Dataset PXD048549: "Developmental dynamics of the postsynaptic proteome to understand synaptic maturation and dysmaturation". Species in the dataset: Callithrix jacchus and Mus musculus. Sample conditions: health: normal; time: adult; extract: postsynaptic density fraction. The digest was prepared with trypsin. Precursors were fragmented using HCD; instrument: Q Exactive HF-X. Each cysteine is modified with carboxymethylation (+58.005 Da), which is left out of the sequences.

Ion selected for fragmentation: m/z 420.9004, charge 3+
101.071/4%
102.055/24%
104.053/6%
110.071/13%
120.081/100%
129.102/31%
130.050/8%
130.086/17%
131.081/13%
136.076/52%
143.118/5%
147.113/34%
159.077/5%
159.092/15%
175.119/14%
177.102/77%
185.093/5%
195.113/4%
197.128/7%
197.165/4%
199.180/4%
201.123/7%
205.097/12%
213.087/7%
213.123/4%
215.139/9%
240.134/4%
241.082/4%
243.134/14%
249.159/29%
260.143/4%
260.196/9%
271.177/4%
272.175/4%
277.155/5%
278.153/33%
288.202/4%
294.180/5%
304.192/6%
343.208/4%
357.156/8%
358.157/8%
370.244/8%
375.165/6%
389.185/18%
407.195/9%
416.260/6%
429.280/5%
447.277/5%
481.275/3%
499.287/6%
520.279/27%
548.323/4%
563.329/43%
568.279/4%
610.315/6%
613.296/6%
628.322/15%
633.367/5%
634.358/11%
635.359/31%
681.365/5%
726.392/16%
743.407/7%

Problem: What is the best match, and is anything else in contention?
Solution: KQLEEILEMK
Estimated probability: 99%

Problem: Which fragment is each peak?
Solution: 101.071 = imm. Q, 102.055 = imm. E, 104.053 = imm. M, 120.081 = b2-18^2, 129.102 = y1-18, 130.086 = y1-17, 147.113 = y1, 240.134 = b2-17, 260.143 = y2-18, 278.153 = y2, 370.244 = b3, 389.185 = y3-18, 407.195 = y3, 481.275 = b4-18, 499.287 = b4, 520.279 = y4, 610.315 = b5-18, 633.367 = y5

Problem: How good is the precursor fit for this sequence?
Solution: The error is -0.1 ppm relative to the theoretical m/z of 420.9005.

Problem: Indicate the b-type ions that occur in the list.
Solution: b3 and b4.

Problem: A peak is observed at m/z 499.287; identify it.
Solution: Peak at m/z 499.287, assigned b4: the first 4 residues (KQLE), charge 1+.

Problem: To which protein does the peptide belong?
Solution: ERC protein 2 (Erc2, Q6PH08, Mus musculus), residues 846 to 855 (other genes whose proteins hold it: 1).